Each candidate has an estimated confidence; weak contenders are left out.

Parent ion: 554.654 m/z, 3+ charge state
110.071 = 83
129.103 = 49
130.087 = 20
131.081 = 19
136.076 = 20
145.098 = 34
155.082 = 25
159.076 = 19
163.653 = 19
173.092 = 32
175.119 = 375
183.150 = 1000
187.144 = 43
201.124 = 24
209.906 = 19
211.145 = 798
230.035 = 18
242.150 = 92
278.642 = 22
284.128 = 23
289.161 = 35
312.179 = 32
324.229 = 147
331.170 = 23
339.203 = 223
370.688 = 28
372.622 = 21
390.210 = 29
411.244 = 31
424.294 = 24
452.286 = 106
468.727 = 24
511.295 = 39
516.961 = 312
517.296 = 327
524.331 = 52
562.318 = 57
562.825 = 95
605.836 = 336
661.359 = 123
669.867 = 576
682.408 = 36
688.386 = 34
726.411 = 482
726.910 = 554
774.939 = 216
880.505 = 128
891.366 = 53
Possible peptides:
* LPLQSSRPTSALVHR 99%
Modifications: none
Formula: C72H124N24O21
Monoisotopic mass: 1660.9373 Da
Matched intensity: 89%
Bonds covered: 11 of 14
Source protein: E3 ubiquitin-protein ligase HECW2 (HECW2, Q9P2P5)
Location: 1018-1032
Order not shown by the fragments: S6-R7, P8-T9, S10-A11
Fragment matches:
175.119  y1+
312.179  y2+
411.244  y3+
524.331  y4+
682.408  y6+
880.505  y8+
562.318  y10++
605.836  y11++
669.867  y12++
726.411  y13++
774.939  y14++
516.961  y14+++
211.145  b2+
324.229  b3+
452.286  b4+
661.359  y12-NH3++
183.150  a2+
424.294  a4+
131.081  SA-CO internal
159.076  SA internal
242.150  LQ internal
339.203  PLQ internal
110.071  immonium H
517.296  y14+++ isotope
726.910  y13++ isotope

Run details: The sample is from Homo sapiens. The protein sample was treated with trypsin for digestion. Fragmented using HCD.